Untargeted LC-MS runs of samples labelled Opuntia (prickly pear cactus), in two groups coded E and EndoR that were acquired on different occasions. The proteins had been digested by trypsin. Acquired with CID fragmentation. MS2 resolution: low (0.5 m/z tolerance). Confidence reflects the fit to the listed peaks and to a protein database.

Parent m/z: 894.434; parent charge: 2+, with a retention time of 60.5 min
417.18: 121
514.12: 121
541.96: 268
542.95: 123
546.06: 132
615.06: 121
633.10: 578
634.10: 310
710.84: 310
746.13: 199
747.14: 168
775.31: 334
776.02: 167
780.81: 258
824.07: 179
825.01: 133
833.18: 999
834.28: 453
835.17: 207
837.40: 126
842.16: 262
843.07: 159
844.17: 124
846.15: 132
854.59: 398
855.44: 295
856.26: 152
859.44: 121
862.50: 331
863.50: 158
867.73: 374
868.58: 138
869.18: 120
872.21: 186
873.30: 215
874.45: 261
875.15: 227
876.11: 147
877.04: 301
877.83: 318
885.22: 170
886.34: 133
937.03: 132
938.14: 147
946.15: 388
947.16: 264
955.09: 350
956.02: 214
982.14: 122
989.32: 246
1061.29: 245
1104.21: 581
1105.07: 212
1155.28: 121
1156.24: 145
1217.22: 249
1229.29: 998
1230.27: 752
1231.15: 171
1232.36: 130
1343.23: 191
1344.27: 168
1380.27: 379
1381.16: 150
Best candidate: GGIGC(+57.02)NPADLSISELER
Chance of being right: 99%
Also possible: nothing close
PTMs: carbamidomethylation on C5 | Bond coverage: 11 of 16 | Measured neutral mass: 1786.853 Da | Order not fixed by the main ion series: G4-C5, P7-A8, L15-R17
Peak annotations: 417.18 = y3 +LER, 546.06 = y4 +E, 633.10 = y5 +S, 746.13 = y6 +I, 833.18 = y7 +S, 946.15 = y8 +L, 1061.29 = y9 +D, 1229.29 = y11 +PA, 1343.23 = y12 +N, 780.81 = y14++ +GC(+57.02), 837.40 = y15++ +I, 842.16 = b9, 955.09 = b10 +L, 1155.28 = b12 +SI, 541.96 = b6-NH3, 824.07 = b9-H2O, 937.03 = b10-H2O, 938.14 = b10-NH3, 615.06 = y5-H2O or y11++, 885.22 = prec-H2O++, 542.95 = b6-NH3 isotope, 634.10 = y5 isotope, 834.28 = y7 isotope, 843.07 = b9 isotope, 947.16 = y8 isotope, 956.02 = b10 isotope, 1230.27 = y11 isotope, 1344.27 = y12 isotope